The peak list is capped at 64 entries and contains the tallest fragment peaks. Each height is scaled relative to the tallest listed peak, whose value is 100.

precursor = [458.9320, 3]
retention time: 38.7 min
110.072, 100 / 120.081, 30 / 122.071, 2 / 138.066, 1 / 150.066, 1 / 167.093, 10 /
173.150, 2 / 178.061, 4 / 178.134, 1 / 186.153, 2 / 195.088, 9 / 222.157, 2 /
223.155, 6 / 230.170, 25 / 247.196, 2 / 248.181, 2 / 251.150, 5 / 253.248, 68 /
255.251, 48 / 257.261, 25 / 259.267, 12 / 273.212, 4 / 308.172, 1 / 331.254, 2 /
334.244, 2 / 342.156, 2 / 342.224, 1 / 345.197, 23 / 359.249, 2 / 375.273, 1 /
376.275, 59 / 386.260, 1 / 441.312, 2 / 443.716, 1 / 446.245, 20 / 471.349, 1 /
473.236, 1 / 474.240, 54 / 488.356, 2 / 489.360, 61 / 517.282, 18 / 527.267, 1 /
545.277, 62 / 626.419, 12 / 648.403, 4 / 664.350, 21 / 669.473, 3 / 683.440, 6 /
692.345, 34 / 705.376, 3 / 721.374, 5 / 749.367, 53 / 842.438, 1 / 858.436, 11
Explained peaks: 376.275 is y1+, 489.360 is y2+, 626.419 is y3+, 683.440 is y4+, 342.224 is y4++, 345.197 is b1+, 474.240 is b2+, 545.277 is b3+, 692.345 is b4+, 749.367 is b5+, 443.716 is b6++, 359.249 is y1-NH3+, 471.349 is y2-H2O+, 527.267 is b3-H2O+, 446.245 is a2+, 517.282 is a3+, 664.350 is a4+, 721.374 is a5+, 167.093 is int(GH-CO), 195.088 is int(GH), 223.155 is int(HL-CO), 251.150 is int(HL), 308.172 is int(GHL), 342.156 is int(FGH), 110.072 is Imm-H, 120.081 is Imm-F, 230.170 is tag ion
Proposed sequence: [TMT6plex]-DEAFGHLK[TMT6plex] (prob. 0.99)
PTMs: a TMT 6/10/11-plex tag on the N-terminus and a TMT 6/10/11-plex tag on K8; Formula: C57[13C]8H101N13[15N]2O17; Precursor error: +2.4 ppm; Bond coverage: 7 of 7; Observed mass: 1373.774 Da

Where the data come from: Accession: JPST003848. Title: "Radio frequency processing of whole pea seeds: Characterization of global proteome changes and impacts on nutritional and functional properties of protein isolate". Species sampled: Lathyrus oleraceus subsp. oleraceus. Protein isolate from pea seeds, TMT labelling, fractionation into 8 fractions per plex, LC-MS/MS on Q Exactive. The sample: material: seed protein isolate. Proteolysis was carried out with trypsin. The instrument was Q Exactive.